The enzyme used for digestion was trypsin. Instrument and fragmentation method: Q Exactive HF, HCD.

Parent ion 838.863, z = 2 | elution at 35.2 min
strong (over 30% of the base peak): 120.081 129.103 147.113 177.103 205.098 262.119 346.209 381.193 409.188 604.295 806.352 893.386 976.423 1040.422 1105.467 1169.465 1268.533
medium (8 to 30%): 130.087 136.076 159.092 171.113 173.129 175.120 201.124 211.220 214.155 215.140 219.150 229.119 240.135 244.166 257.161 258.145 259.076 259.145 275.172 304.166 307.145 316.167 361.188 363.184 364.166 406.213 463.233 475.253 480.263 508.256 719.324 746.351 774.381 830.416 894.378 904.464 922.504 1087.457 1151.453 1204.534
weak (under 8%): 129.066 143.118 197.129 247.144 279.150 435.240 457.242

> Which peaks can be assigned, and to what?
[(147.113, "y1 +K"), (719.324, "y6"), (806.352, "y7 +S"), (893.386, "y8 +S"), (1040.422, "y9 +M(ox)"), (1169.465, "y10 +E"), (1268.533, "y11 +V"), (205.098, "b2 +GF"), (262.119, "b3 +G"), (409.188, "b4 +F"), (508.256, "b5 +V"), (129.103, "y1-H2O"), (130.087, "y1-NH3"), (976.423, "y9-CH4SO"), (1105.467, "y10-CH4SO"), (1151.453, "y10-H2O"), (1204.534, "y11-CH4SO"), (177.103, "a2"), (381.193, "a4"), (480.263, "a5"), (201.124, "internal VE-CO"), (219.150, "internal FV-CO"), (229.119, "internal VE"), (247.144, "internal FV"), (304.166, "internal GFV"), (120.081, "immonium F")]

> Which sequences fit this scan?
GFGFVEM(ox)SSEEEANK (firm, 99%)

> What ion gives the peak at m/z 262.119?
mz=262.119; ion=b3; description=the first 3 residues (GFG), charge 1+